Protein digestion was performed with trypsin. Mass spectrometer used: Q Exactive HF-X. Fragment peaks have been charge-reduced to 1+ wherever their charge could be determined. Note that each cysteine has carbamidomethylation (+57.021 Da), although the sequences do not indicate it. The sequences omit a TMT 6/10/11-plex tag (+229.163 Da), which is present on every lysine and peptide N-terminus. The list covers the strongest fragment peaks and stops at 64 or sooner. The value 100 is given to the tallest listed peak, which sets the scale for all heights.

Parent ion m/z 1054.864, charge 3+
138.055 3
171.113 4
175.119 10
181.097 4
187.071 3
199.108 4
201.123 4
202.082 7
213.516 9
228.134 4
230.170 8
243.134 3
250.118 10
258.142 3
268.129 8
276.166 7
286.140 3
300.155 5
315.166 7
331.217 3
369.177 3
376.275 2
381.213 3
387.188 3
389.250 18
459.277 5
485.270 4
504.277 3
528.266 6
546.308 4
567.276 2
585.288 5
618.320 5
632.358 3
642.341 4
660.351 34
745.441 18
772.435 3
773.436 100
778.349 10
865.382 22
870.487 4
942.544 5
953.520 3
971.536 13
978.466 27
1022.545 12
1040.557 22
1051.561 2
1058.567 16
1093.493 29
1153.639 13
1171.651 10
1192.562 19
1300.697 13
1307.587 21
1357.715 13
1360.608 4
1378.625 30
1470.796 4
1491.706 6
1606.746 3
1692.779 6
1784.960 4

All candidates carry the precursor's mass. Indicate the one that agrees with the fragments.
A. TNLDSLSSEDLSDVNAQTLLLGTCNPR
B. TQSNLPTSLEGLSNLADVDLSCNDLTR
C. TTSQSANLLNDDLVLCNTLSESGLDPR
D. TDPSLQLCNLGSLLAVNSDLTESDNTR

The answer is B, TQSNLPTSLEGLSNLADVDLSCNDLTR. b and y ions matched in the spectrum: 3 for A, 27 for B, 3 for C and 3 for D.

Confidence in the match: secure, 99%
Ion assignments: 175.119 y1, 276.166 y2, 389.250 y3, 504.277 y4, 618.320 y5, 778.349 y6, 865.382 y7, 978.466 y8, 1093.493 y9, 1192.562 y10, 1307.587 y11, 1378.625 y12, 1491.706 y13, 1692.779 y15, 331.217 b1, 459.277 b2, 546.308 b3, 660.351 b4, 773.436 b5, 870.487 b6, 971.536 b7, 1058.567 b8, 1171.651 b9, 1300.697 b10, 1357.715 b11, 1470.796 b12, 1784.960 b15, 1360.608 y12-H2O, 642.341 b4-H2O, 953.520 b7-H2O, 1040.557 b8-H2O, 1153.639 b9-H2O, 632.358 a4, 745.441 a5, 171.113 internal-GL, 181.097 internal-PT-H2O, 187.071 internal-EG, 199.108 internal-PT, 201.123 internal-SL, 202.082 internal-SN, 228.134 internal-NL, 243.134 internal-LE, 258.142 internal-GLS, 268.129 internal-PTS-H2O, 286.140 internal-PTS, 300.155 internal-LEG, 315.166 internal-SNL, 387.188 internal-SLEG, 528.266 internal-PTSLE, 585.288 internal-PTSLEG, 230.170 whole tag